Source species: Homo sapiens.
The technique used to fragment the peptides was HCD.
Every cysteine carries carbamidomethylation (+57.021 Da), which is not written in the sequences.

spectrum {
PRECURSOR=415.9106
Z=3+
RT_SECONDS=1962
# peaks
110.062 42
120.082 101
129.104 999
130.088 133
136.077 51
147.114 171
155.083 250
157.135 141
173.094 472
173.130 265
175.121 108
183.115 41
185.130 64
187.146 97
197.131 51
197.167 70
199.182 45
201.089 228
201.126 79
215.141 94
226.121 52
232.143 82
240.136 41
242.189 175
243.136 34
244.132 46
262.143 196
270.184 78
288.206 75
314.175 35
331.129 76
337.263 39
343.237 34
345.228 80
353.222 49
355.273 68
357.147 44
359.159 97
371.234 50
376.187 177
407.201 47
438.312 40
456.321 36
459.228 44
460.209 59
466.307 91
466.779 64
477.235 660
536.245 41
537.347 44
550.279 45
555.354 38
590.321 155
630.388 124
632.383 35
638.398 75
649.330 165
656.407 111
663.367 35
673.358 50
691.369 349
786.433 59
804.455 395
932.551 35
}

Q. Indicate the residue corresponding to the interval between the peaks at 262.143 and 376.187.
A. Peak-to-peak difference 114.044; matches asparagine (N), residue mass 114.043.

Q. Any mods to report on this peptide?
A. No modification to report.

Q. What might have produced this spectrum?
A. KANKITITNDK - fairly confident, 90%

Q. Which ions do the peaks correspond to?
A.
* 129.104 = y1-H2O+
* 130.088 = y1-NH3+
* 147.114 = y1+
* 183.115 = b2-NH3+
* 244.132 = y2-H2O+
* 262.143 = y2+
* 331.129 = internal TND
* 343.237 = internal KIT
* 359.159 = y3-NH3+
* 376.187 = y3+
* 456.321 = internal KITI
* 459.228 = y4-H2O+
* 460.209 = y4-NH3+
* 466.779 = y8++
* 477.235 = y4+
* 590.321 = y5+
* 673.358 = y6-H2O+
* 691.369 = y6+
* 804.455 = y7+
* 932.551 = y8+

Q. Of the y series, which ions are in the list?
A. y1, y2, y3, y4, y5, y6, y7 and y8.

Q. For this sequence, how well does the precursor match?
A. The m/z should be 415.9102 in theory, so the error is +0.9 ppm.

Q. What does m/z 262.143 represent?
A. m/z: 262.143 | Ion: y2+ | Description: the last 2 residues (DK), charge 1+

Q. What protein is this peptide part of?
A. Heat shock 70 kDa protein 1A (HSPA1A, P0DMV8), residues 497 to 507 (not unique: other genes encoding it, 2).